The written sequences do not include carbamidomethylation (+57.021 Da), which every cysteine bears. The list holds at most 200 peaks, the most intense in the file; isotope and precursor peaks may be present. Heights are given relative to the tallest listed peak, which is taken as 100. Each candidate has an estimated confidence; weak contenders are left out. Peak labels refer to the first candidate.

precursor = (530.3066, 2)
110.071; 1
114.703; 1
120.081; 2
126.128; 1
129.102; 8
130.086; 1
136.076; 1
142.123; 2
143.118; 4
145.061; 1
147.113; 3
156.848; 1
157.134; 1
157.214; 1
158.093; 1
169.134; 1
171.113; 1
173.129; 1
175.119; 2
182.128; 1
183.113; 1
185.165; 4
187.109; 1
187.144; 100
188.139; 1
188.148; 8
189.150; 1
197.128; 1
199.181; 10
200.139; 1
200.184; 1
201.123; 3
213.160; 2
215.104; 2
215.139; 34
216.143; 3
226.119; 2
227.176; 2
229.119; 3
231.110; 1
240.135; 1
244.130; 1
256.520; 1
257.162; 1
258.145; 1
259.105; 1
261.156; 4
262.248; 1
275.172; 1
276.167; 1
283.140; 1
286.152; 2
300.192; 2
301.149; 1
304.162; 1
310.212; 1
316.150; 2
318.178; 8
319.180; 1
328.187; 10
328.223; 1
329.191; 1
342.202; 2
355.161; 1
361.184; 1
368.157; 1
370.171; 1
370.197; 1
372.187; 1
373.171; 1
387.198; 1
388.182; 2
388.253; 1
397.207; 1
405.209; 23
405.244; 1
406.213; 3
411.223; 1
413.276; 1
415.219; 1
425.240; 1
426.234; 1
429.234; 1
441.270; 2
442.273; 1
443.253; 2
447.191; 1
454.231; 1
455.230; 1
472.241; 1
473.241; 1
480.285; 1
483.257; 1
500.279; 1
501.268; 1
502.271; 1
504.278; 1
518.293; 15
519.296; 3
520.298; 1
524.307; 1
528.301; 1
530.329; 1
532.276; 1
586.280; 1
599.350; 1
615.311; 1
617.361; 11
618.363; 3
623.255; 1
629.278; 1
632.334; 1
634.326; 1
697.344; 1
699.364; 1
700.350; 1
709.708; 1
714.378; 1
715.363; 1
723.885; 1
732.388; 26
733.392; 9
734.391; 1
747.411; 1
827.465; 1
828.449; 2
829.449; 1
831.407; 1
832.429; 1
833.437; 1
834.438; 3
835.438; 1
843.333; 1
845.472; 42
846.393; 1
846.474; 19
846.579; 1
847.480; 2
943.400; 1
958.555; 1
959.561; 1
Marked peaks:
m/z 147.113: y1
m/z 261.156: y2
m/z 318.178: y3
m/z 405.209: y4
m/z 518.293: y5
m/z 617.361: y6
m/z 732.388: y7
m/z 845.472: y8
m/z 958.555: y9
m/z 215.139: b2
m/z 328.223: b3
m/z 443.253: b4
m/z 129.102: y1-18
m/z 130.086: y1-17
m/z 244.130: y2-17
m/z 301.149: y3-17
m/z 387.198: y4-18
m/z 388.182: y4-17
m/z 500.279: y5-18
m/z 501.268: y5-17
m/z 599.350: y6-18
m/z 714.378: y7-18
m/z 715.363: y7-17
m/z 827.465: y8-18
m/z 828.449: y8-17
m/z 197.128: b2-18
m/z 310.212: b3-18
m/z 425.240: b4-18
m/z 524.307: b5-18
m/z 187.144: a2
m/z 145.061: int. SG
m/z 173.129: int. IS-28
m/z 183.113: int. IS-18
m/z 185.165: int. VI-28
m/z 187.109: int. DV-28
m/z 201.123: int. IS
m/z 213.160: int. VI
m/z 215.104: int. DV
m/z 229.119: int. LD
m/z 240.135: int. ISG-18
m/z 258.145: int. ISG
m/z 259.105: int. SGN
m/z 300.192: int. VIS
m/z 328.187: int. LDV
m/z 342.202: int. LLD
m/z 372.187: int. ISGN
m/z 415.219: int. DVIS
m/z 441.270: int. LLDV
m/z 188.148: a2+i
m/z 189.150: a2+2i
m/z 216.143: b2+i
m/z 319.180: y3+i
m/z 329.191: int. LDV+i
m/z 406.213: y4+i
m/z 442.273: int. LLDV+i
m/z 502.271: y5-17+i
m/z 618.363: y6+i
m/z 733.392: y7+i
m/z 734.391: y7+2i
m/z 829.449: y8-17+i
m/z 846.474: y8+i
m/z 847.480: y8+2i
m/z 959.561: y9+i
Top hit: TLLDVISGNK
Estimated confidence: very high, 99%
Modified residues: none; Elemental formula: C46H82N12O16; Precursor error: +1.4 ppm; Matched intensity: 83%; Bonds covered: 9 of 9; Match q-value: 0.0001; Order taken from the database: none
Probably mixed in: LISLDMIQK [z=2] - b2 227.176, y2 275.172, y3 388.253, y4 519.296, y5 634.326, y6 747.411, y7 834.438

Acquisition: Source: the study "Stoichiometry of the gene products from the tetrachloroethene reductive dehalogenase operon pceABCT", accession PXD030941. Taxon: Dehalobacter restrictus. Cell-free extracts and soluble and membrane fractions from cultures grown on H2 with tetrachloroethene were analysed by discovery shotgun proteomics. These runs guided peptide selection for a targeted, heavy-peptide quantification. Protease used: trypsin. Which instrument and fragmentation? Orbitrap Exploris 480 and HCD.